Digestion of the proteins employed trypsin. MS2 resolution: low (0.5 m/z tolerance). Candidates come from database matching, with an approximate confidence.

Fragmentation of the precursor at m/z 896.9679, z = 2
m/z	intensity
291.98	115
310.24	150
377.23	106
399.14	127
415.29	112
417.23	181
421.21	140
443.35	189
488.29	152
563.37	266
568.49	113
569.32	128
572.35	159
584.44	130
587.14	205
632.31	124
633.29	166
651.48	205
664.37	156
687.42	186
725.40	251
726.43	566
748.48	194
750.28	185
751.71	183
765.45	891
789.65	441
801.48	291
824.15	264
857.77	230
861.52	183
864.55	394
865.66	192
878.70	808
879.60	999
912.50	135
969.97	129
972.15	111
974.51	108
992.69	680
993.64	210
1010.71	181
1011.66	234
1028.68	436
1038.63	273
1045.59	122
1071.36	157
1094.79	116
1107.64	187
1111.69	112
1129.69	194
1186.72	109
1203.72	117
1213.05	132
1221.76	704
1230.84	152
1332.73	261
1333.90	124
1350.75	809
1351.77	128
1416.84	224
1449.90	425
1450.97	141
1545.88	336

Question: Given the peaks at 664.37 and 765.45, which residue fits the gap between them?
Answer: That is a gap of 101.08, so it matches threonine (T) (residue mass 101.05).

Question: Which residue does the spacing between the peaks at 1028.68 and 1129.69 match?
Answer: With a residue mass of 101.05, threonine (T) matches the gap of 101.01.

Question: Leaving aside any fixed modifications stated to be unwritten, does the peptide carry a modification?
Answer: Modifications to report: none.

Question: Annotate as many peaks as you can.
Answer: y3 377.23, y5 563.37, y6 664.37, y7 765.45, y8 864.55, y9 992.69, y10 1107.64, y11 1221.76, y12 1350.75, y13 1449.90, y13^2+ 725.40, y14^2+ 789.65, b4 443.35, b5 572.35, b7 801.48, b9 1028.68, b10 1129.69, b11 1230.84, b13 1416.84, b14 1545.88, b15^2+ 824.15, y7-NH3 748.48, y11-H2O 1203.72, y12-H2O 1332.73, b8-NH3 912.50, b9-H2O 1010.71, b9-NH3 1011.66, b10-H2O 1111.69, a4 415.29, y8 isotope 865.66, y9 isotope 993.64, y12-H2O isotope 1333.90, y12 isotope 1351.77, y13 isotope 1450.97

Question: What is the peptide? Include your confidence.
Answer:
1. NTKVENDKVTTSVETK - 99%

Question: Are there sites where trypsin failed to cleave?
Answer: 2, after K3 and K8.

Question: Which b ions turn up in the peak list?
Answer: b4, b5, b7, b9, b10, b11, b13, b14 and b15.

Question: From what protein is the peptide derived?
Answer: Lytic regulatory protein (NWMN_2051, A0A0H3KE71), residues 321 to 336.

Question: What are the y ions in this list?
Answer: y3, y5, y6, y7, y8, y9, y10, y11, y12, y13 and y14.